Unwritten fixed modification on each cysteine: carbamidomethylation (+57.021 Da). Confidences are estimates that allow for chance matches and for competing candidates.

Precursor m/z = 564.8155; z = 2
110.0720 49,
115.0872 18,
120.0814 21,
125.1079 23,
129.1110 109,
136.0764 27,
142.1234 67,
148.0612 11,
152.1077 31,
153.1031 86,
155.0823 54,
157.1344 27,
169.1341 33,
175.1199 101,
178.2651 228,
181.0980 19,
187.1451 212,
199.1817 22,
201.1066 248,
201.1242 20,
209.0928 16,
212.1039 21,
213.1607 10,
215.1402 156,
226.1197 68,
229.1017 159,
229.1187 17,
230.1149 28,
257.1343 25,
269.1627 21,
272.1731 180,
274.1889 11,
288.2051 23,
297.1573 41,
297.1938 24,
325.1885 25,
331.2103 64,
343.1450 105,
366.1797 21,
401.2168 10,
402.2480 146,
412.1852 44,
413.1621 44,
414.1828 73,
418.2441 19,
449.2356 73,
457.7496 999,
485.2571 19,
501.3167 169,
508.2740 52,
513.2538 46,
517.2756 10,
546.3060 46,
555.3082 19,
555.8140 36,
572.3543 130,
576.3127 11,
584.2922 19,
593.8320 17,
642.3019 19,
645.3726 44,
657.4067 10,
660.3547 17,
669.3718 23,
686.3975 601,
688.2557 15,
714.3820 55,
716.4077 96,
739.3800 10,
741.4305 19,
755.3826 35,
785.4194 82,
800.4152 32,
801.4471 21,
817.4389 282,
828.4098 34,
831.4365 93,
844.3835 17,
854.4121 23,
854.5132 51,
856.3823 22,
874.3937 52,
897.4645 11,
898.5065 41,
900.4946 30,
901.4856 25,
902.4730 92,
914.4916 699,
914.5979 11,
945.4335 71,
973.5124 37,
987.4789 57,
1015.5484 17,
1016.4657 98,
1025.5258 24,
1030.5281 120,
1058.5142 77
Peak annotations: 175.12 y1 +R, 274.19 y2 +V, 331.21 y3 +G, 402.25 y4 +A, 501.32 y5 +V, 572.35 y6 +A, 686.40 y7 +N, 817.44 y8 +M, 914.49 y9 +P, 457.75 y9(2+), 1015.55 y10 +T, 508.27 y10(2+), 215.14 b2 +LT, 669.37 y7-NH3, 800.42 y8-NH3, 897.46 y9-NH3, 449.24 y9-NH3(2+), 187.15 a2, 555.81 p-H2O(2+), 201.11 int(PM-CO), 229.10 int(PM), 343.15 int(PMN), 414.18 int(PMNA), 513.25 int(PMNAV), 584.29 int(PMNAVA)
Best candidate: LTPMNAVAGVR (0.99)
Mods: none
Chemical formula: C48H85N15O14S
Precursor mass error: +3.8 ppm
Matched intensity: 60%
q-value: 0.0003
Protein: DUF3037 domain-containing protein (RHE_CH00502, Q2KCW4)
Taxon: Rhizobium etli
Observed mass: 1127.616 Da
Stretches of unproven order: none

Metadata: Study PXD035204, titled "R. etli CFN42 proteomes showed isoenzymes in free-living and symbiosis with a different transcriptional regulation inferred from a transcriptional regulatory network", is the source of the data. Taxon: Rhizobium etli CFN 42. Sample details: strain: CFN42; material: bacteroids from root nodules; setting: symbiosis with Phaseolus vulgaris; time: 18 days post-inoculation. Peptides were produced with trypsin as the protease. The instrument in this experiment was LTQ; ions were fragmented by HCD.